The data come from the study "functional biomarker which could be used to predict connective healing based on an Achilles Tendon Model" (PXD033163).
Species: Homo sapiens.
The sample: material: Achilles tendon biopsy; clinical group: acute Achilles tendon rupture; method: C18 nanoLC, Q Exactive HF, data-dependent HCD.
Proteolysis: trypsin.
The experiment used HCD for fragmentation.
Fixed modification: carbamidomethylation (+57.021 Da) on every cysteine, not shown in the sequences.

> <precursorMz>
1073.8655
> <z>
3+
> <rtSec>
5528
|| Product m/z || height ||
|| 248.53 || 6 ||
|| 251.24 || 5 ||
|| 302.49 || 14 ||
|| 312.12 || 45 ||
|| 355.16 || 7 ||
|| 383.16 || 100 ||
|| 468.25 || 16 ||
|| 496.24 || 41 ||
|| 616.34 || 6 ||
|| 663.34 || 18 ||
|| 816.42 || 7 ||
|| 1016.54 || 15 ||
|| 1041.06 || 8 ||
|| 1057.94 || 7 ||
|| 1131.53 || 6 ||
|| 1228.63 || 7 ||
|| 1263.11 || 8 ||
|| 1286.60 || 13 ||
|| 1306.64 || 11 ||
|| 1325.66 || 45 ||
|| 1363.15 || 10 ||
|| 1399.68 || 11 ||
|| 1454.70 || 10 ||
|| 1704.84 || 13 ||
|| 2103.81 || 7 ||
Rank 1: [Gln->pyro-Glu]-QAEAILSNQEYTLAHLEPPDSLEAAEAGIR, 0.90
Molecular formula: C140H219N37O50; Calculated monoisotopic mass: 3218.5732 Da; Precursor mass error: +0.5 ppm; Backbone bonds with an ion: 9 of 29; Protein match: Spectrin beta chain, erythrocytic (SPTB, P11277); Position in protein: 1179-1208; Species: Homo sapiens; Neutral mass: 3218.575 Da; Order taken from the database: Q1-E3, L6-A14, H15-L16, P18-D20, S21-L22, E23-A24, A25-R30
Marked peaks:
616.34 → y6
816.42 → y8
1016.54 → y10
1325.66 → y13
663.34 → y13^2+
1454.70 → y14
1704.84 → y16
312.12 → b3
383.16 → b4
496.24 → b5
355.16 → a4
468.25 → a5